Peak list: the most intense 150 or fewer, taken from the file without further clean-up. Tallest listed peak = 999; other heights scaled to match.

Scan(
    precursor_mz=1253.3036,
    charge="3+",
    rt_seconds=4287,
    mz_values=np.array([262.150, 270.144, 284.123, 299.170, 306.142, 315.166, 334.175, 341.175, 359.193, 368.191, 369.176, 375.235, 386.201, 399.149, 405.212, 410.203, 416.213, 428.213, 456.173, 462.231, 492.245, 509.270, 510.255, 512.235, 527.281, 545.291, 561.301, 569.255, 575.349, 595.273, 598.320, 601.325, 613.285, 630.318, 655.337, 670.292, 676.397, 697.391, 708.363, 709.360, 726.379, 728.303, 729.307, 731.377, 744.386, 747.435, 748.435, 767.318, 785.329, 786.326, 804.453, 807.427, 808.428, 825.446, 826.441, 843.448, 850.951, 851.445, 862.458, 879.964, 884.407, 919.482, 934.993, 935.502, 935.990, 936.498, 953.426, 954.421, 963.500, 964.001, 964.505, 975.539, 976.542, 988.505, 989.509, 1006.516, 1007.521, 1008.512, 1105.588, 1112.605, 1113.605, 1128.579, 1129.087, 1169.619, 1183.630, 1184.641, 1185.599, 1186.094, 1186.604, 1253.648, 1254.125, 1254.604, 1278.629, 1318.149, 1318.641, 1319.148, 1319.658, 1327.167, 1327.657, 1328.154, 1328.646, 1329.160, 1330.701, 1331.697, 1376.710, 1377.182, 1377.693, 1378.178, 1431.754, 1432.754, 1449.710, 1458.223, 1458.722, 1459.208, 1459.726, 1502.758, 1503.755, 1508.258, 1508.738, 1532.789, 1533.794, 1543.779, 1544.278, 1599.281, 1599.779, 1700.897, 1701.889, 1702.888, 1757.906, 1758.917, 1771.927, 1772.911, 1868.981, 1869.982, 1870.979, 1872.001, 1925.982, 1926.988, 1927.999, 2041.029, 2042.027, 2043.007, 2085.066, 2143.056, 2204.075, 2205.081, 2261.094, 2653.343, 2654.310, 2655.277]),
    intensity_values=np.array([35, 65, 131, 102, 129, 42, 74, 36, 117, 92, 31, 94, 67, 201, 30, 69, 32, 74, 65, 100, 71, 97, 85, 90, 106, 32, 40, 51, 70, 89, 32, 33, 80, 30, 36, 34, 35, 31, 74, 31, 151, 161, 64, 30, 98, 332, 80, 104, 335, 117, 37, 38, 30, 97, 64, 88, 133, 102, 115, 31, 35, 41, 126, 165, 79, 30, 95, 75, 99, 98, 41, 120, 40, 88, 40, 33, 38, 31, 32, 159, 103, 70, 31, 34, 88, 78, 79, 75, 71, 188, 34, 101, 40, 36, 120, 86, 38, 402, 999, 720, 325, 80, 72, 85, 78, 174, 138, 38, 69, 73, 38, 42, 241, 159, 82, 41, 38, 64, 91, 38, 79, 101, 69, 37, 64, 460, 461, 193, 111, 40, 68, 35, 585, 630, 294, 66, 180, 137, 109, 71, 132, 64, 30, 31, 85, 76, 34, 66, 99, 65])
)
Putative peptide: GSITSVQAVYVPADDLTD(cam)PAPATTFAHLDATTVLSR - 0.65; alternatively GSITSVQAVYVPADD(cam)LTDPAPATTFAHLDATTVLSR - 0.10; alternatively other - 0.25
The doubt is over which residue is modified.
Observed mass: 3756.889 Da
Peak annotations (top candidate):
262.150 y2
270.144 int. PAT
284.123 int. PAD
299.170 int. VQA
315.166 int. SVQ
334.175 int. AVY
359.193 b4
375.235 y3
386.201 int. SVQA
399.149 int. PADD
416.213 int. TSVQ
428.213 b5-H2O
462.231 int. QAVY
512.235 int. PADDL
527.281 b6-H2O
545.291 b6
575.349 y5
613.285 int. PADDLT
655.337 b7-H2O
676.397 y6
726.379 b8-H2O
744.386 b8
747.435 y7
748.435 y7 isotope
825.446 b9-H2O
843.448 b9
850.951 y16++
851.445 y16++ isotope
862.458 y8
934.993 y18++
935.502 y18++ isotope
975.539 y9
976.542 y9 isotope
988.505 b10-H2O
989.509 b10-H2O isotope
1006.516 b10
1007.521 b10 isotope
1105.588 b11
1112.605 y10
1113.605 y10 isotope
1183.630 y11
1184.641 y11 isotope
1185.599 y22++
1186.094 y22++ isotope
1186.604 y22++ 2nd isotope
1278.629 y24++
1318.149 y25-H2O++
1318.641 y25-NH3++
1319.148 y25-NH3++ isotope
1319.658 y25-NH3++ 2nd isotope
1327.167 y25++
1327.657 y25++ isotope
1328.154 y25++ 2nd isotope
1328.646 y25++ 3rd isotope
1330.701 y12
1331.697 y12 isotope
1431.754 y13
1432.754 y13 isotope
1449.710 y27-NH3++
1458.223 y27++
1532.789 y14
1700.897 y16
1701.889 y16 isotope
1702.888 y16 2nd isotope
1771.927 y17
1868.981 y18
1869.982 y18 isotope
1870.979 y18 2nd isotope
2041.029 y19
2042.027 y19 isotope

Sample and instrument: The sample analysed here came from Phaeodactylum tricornutum. Recorded for this sample: material: cells. Cleavage enzyme: trypsin. Tandem mass spectra were obtained on Q Exactive Plus.